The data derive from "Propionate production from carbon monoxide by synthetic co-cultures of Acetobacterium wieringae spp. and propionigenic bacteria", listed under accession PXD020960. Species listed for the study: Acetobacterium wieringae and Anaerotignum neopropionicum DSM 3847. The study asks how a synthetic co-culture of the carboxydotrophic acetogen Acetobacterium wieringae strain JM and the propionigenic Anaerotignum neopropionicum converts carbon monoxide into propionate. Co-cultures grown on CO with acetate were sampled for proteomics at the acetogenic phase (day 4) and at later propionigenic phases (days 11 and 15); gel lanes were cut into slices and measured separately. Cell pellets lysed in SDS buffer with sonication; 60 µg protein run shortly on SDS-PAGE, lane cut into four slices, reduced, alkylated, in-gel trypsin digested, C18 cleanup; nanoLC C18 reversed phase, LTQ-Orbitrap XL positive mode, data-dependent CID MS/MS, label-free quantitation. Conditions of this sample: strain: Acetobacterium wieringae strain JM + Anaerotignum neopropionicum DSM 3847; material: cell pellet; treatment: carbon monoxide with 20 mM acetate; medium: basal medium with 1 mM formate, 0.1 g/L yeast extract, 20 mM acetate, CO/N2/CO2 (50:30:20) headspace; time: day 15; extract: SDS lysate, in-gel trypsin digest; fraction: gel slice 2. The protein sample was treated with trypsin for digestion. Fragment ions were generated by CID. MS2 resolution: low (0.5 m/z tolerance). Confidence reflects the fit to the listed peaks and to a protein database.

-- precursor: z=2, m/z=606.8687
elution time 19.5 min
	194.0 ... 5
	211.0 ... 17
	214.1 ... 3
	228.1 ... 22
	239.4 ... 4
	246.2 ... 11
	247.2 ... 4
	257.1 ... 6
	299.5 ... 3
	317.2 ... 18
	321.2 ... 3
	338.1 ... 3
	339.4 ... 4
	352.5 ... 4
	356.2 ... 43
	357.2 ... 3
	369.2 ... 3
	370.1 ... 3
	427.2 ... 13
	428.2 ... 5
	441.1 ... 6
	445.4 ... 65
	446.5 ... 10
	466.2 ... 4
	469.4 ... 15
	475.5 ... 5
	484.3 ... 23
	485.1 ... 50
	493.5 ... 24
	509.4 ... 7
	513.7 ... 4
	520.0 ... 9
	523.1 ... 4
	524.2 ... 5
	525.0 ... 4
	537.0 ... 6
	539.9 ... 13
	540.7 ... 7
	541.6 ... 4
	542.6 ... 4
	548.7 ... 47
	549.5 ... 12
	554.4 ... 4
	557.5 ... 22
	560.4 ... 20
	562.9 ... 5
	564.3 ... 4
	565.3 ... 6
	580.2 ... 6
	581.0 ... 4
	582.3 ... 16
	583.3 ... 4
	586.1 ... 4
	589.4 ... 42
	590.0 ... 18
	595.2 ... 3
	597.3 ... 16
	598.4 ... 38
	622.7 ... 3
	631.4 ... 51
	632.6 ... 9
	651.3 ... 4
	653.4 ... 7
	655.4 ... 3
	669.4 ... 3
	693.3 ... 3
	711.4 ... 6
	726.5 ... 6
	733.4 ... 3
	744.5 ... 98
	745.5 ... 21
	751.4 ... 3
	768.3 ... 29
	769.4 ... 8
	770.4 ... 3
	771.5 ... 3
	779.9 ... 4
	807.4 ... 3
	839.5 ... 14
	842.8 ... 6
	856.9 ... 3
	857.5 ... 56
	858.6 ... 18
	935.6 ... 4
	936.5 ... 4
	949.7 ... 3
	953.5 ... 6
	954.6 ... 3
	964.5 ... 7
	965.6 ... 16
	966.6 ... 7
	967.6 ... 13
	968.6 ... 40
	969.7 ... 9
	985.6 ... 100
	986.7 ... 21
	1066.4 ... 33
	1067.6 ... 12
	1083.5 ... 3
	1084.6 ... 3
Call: VQQILADKGIK (secure)
Mods: none | Molecular formula: C54H97N15O16 | Monoisotopic mass: 1211.7238 Da | Error: -0.8 ppm | Share of listed intensity explained: 62% | Bond coverage: 9 of 10 | Species: Acetobacterium wieringae | Observed mass: 1211.723 Da | Residues whose order the peaks leave open: I10-K11
Ion assignments: 985.6 y9, 744.5 y7, 445.4 y4, 857.5 y8, 631.4 y6, 356.2 b3, 968.6 y9-NH3, 768.3 b7, 493.5 y9(2+), 484.3 y9-H2O(2+), 228.1 b2, 557.5 y10(2+), 986.7 y9 isotope, 745.5 y7 isotope, 560.4 y5, 317.2 y3, 858.6 y8 isotope, 211.0 b2-NH3, 582.3 b5, 469.4 b4, 839.5 y8-H2O, 427.2 y4-H2O, 967.6 y9-H2O, 446.5 y4 isotope, 969.7 y9-NH3 isotope, 632.6 y6 isotope, 769.4 b7 isotope, 653.4 b6, 726.5 y7-H2O, 565.3 b5-NH3, 953.5 b9, 554.4 a5, 583.3 b5 isotope, 936.5 b9-NH3, 935.6 b9-H2O, 564.3 b5-H2O, 954.6 b9 isotope, 751.4 b7-NH3, 338.1 b3-H2O, 357.2 b3 isotope